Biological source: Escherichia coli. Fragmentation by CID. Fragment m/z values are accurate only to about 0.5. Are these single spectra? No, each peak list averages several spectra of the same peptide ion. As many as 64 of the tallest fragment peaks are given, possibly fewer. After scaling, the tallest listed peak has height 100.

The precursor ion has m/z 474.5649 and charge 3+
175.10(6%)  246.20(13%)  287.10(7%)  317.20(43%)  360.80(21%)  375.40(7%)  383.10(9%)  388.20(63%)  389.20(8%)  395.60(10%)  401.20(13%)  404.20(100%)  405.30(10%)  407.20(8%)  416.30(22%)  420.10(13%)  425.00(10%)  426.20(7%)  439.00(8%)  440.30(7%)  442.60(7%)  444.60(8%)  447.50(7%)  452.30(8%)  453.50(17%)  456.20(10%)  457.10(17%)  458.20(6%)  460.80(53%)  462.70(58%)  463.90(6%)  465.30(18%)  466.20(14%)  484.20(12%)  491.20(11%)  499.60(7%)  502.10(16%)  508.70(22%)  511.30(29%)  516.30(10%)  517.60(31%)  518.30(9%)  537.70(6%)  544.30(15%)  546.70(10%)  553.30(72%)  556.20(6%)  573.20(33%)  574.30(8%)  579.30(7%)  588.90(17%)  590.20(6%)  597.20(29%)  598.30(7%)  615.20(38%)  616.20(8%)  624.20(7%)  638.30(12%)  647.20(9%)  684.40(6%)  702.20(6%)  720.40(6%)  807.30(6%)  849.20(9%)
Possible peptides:
#1 AGGGSATLSM[Oxidation]GQAAAR (secure, 99%)
Explained intensity: 66%
From protein: Malate dehydrogenase (mdh, P61889)
Protein positions: 218-233
Organism: Escherichia coli
Fragment ions: 175.10 = y1 | 246.20 = y2 | 287.10 = y6++ | 317.20 = y3 | 360.80 = y7++ | 383.10 = b6-H2O | 388.20 = y4 | 389.20 = y4 isotope | 401.20 = b6 | 404.20 = y8++ | 416.30 = b10-H2O++ | 460.80 = y9++ | 484.20 = b7-H2O | 502.10 = b7 | 508.70 = b12-H2O++ | 511.30 = y10++ | 516.30 = y5 | 517.60 = b12++ | 544.30 = b13-H2O++ | 546.70 = y11++ | 553.30 = b13++ | 573.20 = y6 | 574.30 = y6 isotope | 588.90 = b14++ | 590.20 = y12++ | 615.20 = b8 | 616.20 = b8 isotope | 647.20 = y14++ | 684.40 = b9-H2O | 720.40 = y7 | 807.30 = y8 | 849.20 = b10